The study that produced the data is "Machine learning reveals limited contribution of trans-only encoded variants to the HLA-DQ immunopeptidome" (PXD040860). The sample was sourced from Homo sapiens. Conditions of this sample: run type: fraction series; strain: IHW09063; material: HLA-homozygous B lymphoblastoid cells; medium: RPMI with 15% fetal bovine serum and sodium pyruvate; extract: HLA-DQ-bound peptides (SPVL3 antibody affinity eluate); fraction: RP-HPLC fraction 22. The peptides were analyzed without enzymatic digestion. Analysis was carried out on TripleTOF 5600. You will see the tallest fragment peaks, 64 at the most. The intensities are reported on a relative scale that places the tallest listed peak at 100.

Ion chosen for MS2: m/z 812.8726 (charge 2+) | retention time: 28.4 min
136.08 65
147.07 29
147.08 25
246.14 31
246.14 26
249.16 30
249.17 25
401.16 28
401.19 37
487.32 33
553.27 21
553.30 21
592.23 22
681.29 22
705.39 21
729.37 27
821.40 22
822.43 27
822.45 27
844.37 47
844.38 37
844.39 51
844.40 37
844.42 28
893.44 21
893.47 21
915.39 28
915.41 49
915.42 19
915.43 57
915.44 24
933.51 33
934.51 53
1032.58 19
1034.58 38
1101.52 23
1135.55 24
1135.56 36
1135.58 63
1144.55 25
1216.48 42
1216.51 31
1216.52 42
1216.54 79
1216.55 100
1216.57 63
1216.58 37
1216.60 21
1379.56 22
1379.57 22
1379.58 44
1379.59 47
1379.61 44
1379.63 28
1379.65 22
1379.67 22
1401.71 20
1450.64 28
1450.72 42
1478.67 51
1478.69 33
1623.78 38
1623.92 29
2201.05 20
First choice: REDSLQDAWDYVQ 99%
Chemical formula: C70H101N19O26
Calculated monoisotopic mass: 1623.7165 Da
Order taken from the database: R1-D3, S4-Q6
Assignments: 147.07 is y1, 246.14 is y2, 401.19 is b3, 729.37 is b6, 844.38 is b7, 915.42 is b8, 1101.52 is b9, 1216.52 is b10, 1379.58 is b11, 1478.67 is b12, 1450.64 is y12-H2O, 681.29 is b11-H2O^2, 136.08 is imm Y